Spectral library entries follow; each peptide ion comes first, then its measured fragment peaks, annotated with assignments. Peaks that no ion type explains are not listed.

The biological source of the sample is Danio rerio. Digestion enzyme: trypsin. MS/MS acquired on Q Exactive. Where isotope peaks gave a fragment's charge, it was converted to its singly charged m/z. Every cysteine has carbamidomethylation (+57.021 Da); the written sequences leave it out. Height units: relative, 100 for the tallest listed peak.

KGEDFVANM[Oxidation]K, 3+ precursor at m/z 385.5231
104.05 [12] = Imm-M
120.08 [88] = Imm-F
129.10 [100] = y1-H2O
130.09 [26] = y1-NH3
147.11 [50] = y1
230.15 [12] = y2-CH4SO
285.16 [14] = int. VAN
315.17 [22] = b3
408.19 [14] = y3
412.18 [12] = b4-H2O
415.23 [56] = y4-CH4SO
430.19 [29] = b4
479.23 [60] = y4
577.26 [60] = b5
Match confidence: 99%

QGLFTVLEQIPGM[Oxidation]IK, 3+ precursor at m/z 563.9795
101.07 [10] = a1
102.06 [12] = Imm-E
120.08 [19] = Imm-F
129.10 [9] = y1-H2O
130.09 [3] = y1-NH3
147.11 [7] = y1
155.08 [2] = int. PG
171.11 [3] = int. GL
186.09 [2] = b2
201.12 [5] = int. TV
214.16 [2] = int. QI-CO
215.14 [4] = int. LE-CO
240.10 [10] = int. EQ-H2O
242.15 [2] = int. QI
243.13 [11] = int. LE
258.11 [6] = int. EQ
260.20 [3] = y2
299.17 [6] = b3
302.12 [13] = int. PGM[Oxidation]
353.18 [2] = int. LEQ-H2O
371.19 [4] = int. LEQ
400.26 [2] = y4-CH4SO
415.20 [7] = int. IPGM[Oxidation]
446.24 [2] = b4
464.26 [5] = y4
497.31 [47] = y5-CH4SO
529.28 [4] = b5-H2O
530.26 [3] = b5-NH3
561.31 [100] = y5
610.39 [3] = y6-CH4SO
628.34 [14] = b6-H2O
646.35 [11] = b6
674.39 [8] = y6
741.42 [6] = b7-H2O
759.43 [5] = b7
785.42 [2] = y7-NH3
870.46 [3] = b8-H2O
998.52 [4] = b9-H2O
1016.53 [3] = b9
Match confidence: 99%

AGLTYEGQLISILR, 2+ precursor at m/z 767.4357
101.07 [12] = a2
129.07 [6] = b2
136.08 [23] = Imm-Y
143.12 [3] = int. GL-CO
171.11 [4] = int. GL
175.12 [22] = y1
186.09 [5] = int. GQ
187.14 [3] = int. LT-CO
197.13 [10] = int. LT-H2O
201.12 [4] = int. IS
214.16 [3] = a3
215.14 [10] = int. LT
237.12 [23] = int. TY-CO
242.15 [21] = b3
247.11 [6] = int. TY-H2O
254.15 [10] = int. GLT-H2O
265.12 [15] = int. TY
272.16 [8] = int. GLT
288.20 [10] = y2
293.11 [6] = int. YE
299.17 [3] = int. GQL
325.19 [18] = b4-H2O
343.20 [21] = b4
394.16 [3] = int. TYE
401.29 [6] = y3
488.25 [8] = b5-H2O
488.32 [40] = y4
506.26 [5] = b5
601.40 [24] = y5
617.29 [5] = b6-H2O
714.49 [28] = y6
802.37 [3] = b8-H2O
842.54 [12] = y7
882.54 [5] = y8-NH3
899.57 [100] = y8
1028.61 [97] = y9
1174.64 [4] = y10-NH3
1191.67 [53] = y10
1292.72 [29] = y11
Match confidence: 99%

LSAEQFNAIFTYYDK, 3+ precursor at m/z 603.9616
101.07 [7] = Imm-Q
102.06 [6] = Imm-E
120.08 [100] = Imm-F
129.10 [14] = y1-H2O
130.09 [8] = y1-NH3
136.08 [40] = Imm-Y
147.11 [19] = y1
157.13 [14] = int. AI-CO
158.09 [4] = int. NA-CO
159.08 [5] = int. SA
173.09 [4] = int. AE-CO
173.13 [12] = a2
183.11 [7] = b2-H2O
185.13 [8] = int. AI
186.09 [5] = int. NA
201.09 [9] = int. AE
201.12 [19] = b2
221.13 [5] = int. FT-CO
231.11 [9] = int. FT-H2O
237.12 [7] = int. TY-CO
240.10 [8] = int. EQ-H2O
249.12 [8] = int. FT
254.15 [8] = b3-H2O
258.11 [5] = int. EQ
262.12 [6] = int. FN
262.14 [29] = y2
265.12 [8] = int. TY
329.15 [4] = int. AEQ
394.18 [11] = int. FTY-H2O
412.18 [4] = int. FTY
425.20 [32] = y3
442.16 [5] = int. YYD
529.27 [15] = b5
588.27 [37] = y4
676.32 [4] = b6
689.31 [38] = y5
790.37 [6] = b7
818.37 [8] = y6-H2O
836.38 [77] = y6
861.41 [17] = b8
949.46 [15] = y7
1020.50 [6] = y8
Match confidence: 99%